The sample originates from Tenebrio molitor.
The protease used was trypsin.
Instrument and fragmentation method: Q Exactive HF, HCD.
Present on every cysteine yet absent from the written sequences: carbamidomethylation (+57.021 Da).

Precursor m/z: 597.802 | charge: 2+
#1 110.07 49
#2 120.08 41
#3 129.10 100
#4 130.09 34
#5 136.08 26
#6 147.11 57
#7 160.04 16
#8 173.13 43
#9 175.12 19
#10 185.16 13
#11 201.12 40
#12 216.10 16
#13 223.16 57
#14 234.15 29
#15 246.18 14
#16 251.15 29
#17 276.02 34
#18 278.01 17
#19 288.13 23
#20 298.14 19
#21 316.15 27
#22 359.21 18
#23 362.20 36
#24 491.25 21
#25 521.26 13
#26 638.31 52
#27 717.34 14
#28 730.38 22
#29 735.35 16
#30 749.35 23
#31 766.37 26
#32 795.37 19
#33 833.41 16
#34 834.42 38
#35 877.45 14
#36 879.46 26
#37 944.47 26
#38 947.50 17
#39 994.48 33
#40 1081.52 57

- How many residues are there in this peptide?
  Length: 11 residues.

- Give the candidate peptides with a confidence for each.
  ISDLQFESGAK
ID confidence: 0.99
Alternative assignments: -

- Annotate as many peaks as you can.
  129.10 y1-H2O; 147.11 y1; 1081.52 y10; 638.31 y6; 173.13 a2; 120.08 immonium F; 201.12 b2; 362.20 y4; 130.09 y1-NH3; 994.48 y9; 316.15 b3; 879.46 y8; 766.37 y7; 749.35 y7-NH3; 491.25 y5; 298.14 b3-H2O; 216.10 internal SGA